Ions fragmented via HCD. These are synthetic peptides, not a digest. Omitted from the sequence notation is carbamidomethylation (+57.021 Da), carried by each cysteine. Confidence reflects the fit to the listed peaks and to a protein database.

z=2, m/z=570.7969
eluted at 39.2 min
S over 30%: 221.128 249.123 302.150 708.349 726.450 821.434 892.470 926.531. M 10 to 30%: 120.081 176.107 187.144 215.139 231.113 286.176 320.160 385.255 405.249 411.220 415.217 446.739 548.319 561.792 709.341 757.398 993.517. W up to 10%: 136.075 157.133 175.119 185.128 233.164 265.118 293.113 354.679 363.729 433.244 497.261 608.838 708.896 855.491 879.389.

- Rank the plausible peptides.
  FTAICYPLR, probability 99%

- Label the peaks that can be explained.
  175.119 = y1, 385.255 = y3, 548.319 = y4, 708.349 = y5, 354.679 = y5^2+, 821.434 = y6, 411.220 = y6^2+, 892.470 = y7, 446.739 = y7^2+, 993.517 = y8, 497.261 = y8^2+, 249.123 = b2, 320.160 = b3, 433.244 = b4, 231.113 = b2-H2O, 302.150 = b3-H2O, 221.128 = a2, 405.249 = a4, 561.792 = precursor-H2O^2+, 157.133 = internal AI-CO, 185.128 = internal AI, 286.176 = internal TAI, 120.081 = imm(F), 136.075 = imm(Y)

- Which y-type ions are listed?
  y1, y3, y4, y5, y6, y7 and y8.

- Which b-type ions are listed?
  b2, b3 and b4.

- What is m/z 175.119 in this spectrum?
  m/z 175.119 = y1; the last residue (R), charge 1+.